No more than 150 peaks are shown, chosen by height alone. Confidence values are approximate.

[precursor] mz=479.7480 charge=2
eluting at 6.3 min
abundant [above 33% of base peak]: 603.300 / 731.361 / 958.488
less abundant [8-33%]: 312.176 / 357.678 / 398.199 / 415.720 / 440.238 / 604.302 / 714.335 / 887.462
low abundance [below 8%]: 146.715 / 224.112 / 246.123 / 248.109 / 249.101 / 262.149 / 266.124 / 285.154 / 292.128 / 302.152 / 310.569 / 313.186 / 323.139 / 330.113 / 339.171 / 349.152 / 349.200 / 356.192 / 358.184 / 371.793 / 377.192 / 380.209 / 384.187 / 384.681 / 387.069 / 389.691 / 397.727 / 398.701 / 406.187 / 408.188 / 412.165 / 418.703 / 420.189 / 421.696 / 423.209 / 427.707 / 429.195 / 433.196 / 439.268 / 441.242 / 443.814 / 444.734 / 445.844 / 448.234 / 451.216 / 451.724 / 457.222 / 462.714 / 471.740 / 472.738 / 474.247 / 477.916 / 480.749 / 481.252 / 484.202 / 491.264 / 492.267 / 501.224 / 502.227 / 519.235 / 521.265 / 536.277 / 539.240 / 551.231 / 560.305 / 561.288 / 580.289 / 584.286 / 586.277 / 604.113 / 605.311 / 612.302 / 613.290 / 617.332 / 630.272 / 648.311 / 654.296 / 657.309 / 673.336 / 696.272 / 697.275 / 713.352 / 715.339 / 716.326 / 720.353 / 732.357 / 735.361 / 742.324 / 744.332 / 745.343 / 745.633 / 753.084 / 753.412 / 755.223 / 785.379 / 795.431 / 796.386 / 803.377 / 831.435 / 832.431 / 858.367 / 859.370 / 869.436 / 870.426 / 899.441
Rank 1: AGVQYQHR
How sure: 0.99
Mods: none
Monoisotopic mass: 957.4781 Da
Explained intensity: 61%
Bonds covered: 6 of 7
Organism: Flavobacterium johnsoniae
Assigned peaks: y2 = 312.176, y3 = 440.238, y4 = 603.300, y4^2 = 302.152, y5 = 731.361, y6^2 = 415.720, y7 = 887.462, b4 = 356.192, y3-17 = 423.209, y4-17 = 586.277, y5-17 = 714.335, y7-17 = 870.426, b4-17 = 339.171, precursor = 958.488, internal-QH = 266.124, internal-GVQ = 285.154, internal-QY = 292.128, internal-QYQ = 420.189, y3 13C = 441.242, y4 13C = 604.302, y4 13C2 = 605.311, y5-17 13C = 715.339

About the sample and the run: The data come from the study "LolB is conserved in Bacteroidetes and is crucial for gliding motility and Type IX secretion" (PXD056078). The sample under study is from Flavobacterium johnsoniae. Membranes pelleted by ultracentrifugation, inner membrane solubilized with N-lauroylsarcosine; FASP trypsin digestion; nanoElute2 60 min gradient, C18 25 cm column; timsTOF Pro PASEF; PEAKS label-free quantification. Proteins were cut into peptides with trypsin. Acquisition instrument: timsTOF Pro.